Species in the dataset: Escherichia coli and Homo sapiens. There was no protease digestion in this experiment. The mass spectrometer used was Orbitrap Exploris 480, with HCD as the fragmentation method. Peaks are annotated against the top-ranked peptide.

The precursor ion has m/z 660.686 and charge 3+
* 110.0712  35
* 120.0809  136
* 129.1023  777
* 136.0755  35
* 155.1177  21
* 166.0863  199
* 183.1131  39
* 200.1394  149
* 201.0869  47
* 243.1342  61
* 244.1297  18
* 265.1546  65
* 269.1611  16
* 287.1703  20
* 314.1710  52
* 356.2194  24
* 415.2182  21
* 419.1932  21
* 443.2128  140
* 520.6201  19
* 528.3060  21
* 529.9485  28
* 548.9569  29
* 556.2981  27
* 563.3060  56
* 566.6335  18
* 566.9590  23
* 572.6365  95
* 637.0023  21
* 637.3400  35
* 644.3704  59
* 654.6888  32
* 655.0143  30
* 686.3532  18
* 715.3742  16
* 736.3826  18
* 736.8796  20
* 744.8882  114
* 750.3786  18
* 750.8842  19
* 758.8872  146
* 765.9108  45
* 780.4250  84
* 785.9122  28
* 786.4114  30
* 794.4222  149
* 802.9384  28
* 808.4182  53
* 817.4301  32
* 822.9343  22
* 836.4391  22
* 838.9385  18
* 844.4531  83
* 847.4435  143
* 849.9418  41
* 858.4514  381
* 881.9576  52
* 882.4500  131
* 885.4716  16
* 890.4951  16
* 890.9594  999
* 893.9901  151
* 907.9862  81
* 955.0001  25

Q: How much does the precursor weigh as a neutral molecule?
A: Taking the proton mass 1.00728 off the m/z and then multiplying by 3 gives 1979.036 Da.

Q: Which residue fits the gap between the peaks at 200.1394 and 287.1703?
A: The gap equals 87.0309 and corresponds to serine (S), which has a residue mass of 87.0320.

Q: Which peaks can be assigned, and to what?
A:
ion	m/z
y14++	890.9594
b14++	858.4514
y1	166.0863
b2	200.1394
b13++	794.4222
y13++	847.4435
F immonium	120.0809
y14-NH3++	882.4500
b12++	744.8882
b15++	907.9862
y2	265.1546
y10++	644.3704
y14-H2O++	881.9576
y12++	765.9108
b14-NH3++	849.9418
b2-NH3	183.1131
Y immonium	136.0755
y15+++ M+1	637.3400
p-H2O+++	654.6888
p-NH3+++	655.0143
b13-NH3++ M+1	786.4114
b13-NH3++	785.9122
y15++	955.0001
y15+++	637.0023
b3	287.1703
b3-H2O	269.1611

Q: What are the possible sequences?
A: AKSYNEQRIRQNVQVF
How sure: near certain, 99%